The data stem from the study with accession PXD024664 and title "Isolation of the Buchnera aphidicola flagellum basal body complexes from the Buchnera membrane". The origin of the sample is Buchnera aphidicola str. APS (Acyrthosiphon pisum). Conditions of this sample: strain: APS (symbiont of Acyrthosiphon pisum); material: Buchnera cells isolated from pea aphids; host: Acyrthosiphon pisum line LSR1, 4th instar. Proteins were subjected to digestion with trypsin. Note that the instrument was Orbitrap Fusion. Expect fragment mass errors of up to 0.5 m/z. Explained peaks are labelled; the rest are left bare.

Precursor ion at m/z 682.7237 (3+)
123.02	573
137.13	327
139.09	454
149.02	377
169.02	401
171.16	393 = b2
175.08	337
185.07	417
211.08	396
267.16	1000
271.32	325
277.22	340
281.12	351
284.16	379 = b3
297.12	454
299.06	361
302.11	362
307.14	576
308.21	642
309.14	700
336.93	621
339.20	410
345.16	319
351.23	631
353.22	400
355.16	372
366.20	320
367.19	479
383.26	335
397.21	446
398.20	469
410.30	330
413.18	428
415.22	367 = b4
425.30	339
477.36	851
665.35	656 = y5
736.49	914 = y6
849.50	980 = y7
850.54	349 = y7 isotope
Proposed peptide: IGIMIETPASAIIAEYLIK
Chance of being right: 90%
Matched intensity: 21% | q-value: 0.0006 | Precursor neutral mass: 2045.149 Da | Order taken from the database: I1-G2, I5-I12, E15-K19